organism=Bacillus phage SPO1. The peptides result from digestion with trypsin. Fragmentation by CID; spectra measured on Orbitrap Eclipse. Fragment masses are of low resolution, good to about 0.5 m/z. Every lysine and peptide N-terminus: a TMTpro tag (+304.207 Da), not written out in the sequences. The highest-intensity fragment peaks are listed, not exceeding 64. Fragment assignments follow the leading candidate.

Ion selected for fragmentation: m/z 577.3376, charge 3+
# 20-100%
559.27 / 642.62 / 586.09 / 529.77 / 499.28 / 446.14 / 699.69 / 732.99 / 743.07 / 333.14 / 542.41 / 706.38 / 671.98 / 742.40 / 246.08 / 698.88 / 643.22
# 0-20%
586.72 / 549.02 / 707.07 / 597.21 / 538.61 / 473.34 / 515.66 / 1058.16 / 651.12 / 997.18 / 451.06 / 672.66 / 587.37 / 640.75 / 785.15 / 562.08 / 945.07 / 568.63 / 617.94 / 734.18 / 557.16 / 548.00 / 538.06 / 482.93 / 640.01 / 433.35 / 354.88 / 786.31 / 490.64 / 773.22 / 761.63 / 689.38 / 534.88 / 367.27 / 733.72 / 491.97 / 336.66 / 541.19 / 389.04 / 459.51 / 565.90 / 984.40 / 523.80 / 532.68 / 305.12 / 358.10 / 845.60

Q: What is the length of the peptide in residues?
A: 13 residues in total.

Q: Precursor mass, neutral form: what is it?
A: Multiplying (m/z − 1.00728) by 3 gives a neutral mass of 1728.991 Da.

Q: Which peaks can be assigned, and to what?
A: 246.08 is y2, 333.14 is y3, 336.66 is y6^2+, 446.14 is y4, 451.06 is y8^2+, 473.34 is b6^2+, 499.28 is y9^2+, 529.77 is b7^2+, 541.19 is y5-H2O, 559.27 is y5, 586.09 is b8^2+, 642.62 is b9^2+, 699.69 is b10^2+, 743.07 is b11^2+

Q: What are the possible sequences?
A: AELDPDLIIISAR 0.99

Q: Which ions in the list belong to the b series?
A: b6, b7, b8, b9, b10 and b11.